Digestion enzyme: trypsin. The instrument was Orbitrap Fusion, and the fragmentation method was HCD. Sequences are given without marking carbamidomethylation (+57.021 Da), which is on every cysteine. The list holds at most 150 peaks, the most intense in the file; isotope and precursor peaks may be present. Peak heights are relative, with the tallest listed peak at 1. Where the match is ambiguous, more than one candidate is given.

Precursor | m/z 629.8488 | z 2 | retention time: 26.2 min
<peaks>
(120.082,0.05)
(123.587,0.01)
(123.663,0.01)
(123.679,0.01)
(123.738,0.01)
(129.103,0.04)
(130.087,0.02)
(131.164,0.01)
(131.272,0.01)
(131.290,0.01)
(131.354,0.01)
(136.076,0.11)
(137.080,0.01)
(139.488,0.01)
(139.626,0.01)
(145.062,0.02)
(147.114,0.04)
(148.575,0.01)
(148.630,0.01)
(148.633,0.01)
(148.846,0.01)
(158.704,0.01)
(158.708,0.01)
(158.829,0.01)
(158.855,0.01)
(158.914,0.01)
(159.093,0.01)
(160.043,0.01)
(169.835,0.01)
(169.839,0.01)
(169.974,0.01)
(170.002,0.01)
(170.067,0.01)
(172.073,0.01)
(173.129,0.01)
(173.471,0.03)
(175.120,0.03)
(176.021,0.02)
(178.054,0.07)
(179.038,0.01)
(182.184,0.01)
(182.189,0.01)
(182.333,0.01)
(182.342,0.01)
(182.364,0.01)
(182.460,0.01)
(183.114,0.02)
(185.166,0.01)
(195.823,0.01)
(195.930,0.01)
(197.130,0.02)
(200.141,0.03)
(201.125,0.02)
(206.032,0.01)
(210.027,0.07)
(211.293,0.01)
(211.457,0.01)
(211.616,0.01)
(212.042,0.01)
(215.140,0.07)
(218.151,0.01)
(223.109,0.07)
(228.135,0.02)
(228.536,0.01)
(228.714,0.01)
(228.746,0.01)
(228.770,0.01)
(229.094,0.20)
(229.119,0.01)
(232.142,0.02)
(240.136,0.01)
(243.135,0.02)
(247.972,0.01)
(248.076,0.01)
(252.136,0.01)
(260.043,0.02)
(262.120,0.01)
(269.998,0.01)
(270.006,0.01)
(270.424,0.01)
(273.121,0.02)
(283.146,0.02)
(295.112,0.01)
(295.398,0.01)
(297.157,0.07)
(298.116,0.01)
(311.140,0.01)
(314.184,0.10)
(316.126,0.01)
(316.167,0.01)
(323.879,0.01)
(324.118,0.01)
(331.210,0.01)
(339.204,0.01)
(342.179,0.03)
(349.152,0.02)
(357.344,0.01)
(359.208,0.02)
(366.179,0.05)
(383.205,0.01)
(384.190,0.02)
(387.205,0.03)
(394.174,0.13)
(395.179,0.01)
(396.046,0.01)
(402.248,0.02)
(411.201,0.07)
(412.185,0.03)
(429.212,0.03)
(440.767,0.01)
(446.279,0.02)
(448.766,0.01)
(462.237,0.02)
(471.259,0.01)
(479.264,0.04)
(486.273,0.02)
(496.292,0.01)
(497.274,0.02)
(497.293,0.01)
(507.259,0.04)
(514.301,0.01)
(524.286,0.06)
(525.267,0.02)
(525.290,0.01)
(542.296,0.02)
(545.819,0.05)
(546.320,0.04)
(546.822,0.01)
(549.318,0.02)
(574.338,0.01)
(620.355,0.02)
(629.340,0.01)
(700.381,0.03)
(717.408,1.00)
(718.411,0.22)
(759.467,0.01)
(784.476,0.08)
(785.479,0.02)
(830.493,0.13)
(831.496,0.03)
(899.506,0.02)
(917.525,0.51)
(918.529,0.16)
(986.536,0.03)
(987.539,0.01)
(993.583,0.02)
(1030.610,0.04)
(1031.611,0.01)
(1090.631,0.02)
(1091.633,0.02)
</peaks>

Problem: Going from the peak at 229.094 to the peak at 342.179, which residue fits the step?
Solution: The step is 113.085; leucine or isoleucine (L/I) has residue mass 113.084 and matches it.

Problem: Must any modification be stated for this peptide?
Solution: No reportable modification.

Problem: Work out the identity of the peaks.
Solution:
175.120	y1 +R
232.142	y2 +G
331.210	y3 +V
402.248	y4 +A
549.318	y5 +F
620.355	y6 +A
717.408	y7 +P
359.208	y7(2+)
830.493	y8 +I
917.525	y9 +S
1030.610	y10 +I
229.094	b3 +GGN
342.179	b4 +I
429.212	b5 +S
542.296	b6 +I
314.184	y3-NH3
700.381	y7-NH3
411.201	b5-H2O
412.185	b5-NH3
524.286	b6-H2O
525.267	b6-NH3
514.301	a6
172.073	int(GN)
173.129	int(IS-CO)
183.114	int(IS-H2O)
200.141	int(NI-CO)
201.125	int(IS)
228.135	int(NI)
316.167	int(PAF)
387.205	int(PAFA)
486.273	int(PAFAV)
120.082	F immonium
525.290	b6-H2O M+1
718.411	y7 M+1
831.496	y8 M+1
918.529	y9 M+1
1031.611	y10 M+1

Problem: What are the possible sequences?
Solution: GGNISIPAFAVGR 99%

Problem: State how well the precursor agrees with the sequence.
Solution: The deviation from the calculated m/z of 629.8488 is +0.1 ppm.

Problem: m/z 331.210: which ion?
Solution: m/z: 331.210 | Ion: y3 | Description: the last 3 residues (VGR), charge 1+